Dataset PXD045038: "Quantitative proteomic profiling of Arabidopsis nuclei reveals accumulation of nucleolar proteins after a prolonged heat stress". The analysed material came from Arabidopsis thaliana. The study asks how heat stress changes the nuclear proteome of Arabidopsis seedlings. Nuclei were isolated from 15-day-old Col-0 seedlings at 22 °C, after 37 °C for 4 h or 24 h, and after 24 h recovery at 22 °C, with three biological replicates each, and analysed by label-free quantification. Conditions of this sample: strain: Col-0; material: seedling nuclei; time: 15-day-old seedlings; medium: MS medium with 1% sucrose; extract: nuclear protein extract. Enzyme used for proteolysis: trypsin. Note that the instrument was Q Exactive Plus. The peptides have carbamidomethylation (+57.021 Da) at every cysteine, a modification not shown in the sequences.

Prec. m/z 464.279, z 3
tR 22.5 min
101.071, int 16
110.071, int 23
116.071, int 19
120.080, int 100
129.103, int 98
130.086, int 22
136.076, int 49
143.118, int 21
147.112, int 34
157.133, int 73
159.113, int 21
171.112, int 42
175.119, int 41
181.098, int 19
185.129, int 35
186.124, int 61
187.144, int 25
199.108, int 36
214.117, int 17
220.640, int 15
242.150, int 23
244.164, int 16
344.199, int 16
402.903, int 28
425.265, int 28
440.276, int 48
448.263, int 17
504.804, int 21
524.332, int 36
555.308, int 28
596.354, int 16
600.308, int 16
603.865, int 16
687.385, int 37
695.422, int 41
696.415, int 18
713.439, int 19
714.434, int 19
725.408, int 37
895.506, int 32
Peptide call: IGITLPAATQLHR - strong, 90%
Molecular formula: C62H107N19O17
Assigned peaks: 175.119 is y1, 425.265 is y3, 725.408 is y6, 171.112 is b2, 143.118 is a2, 101.071 is Q immonium, 110.071 is H immonium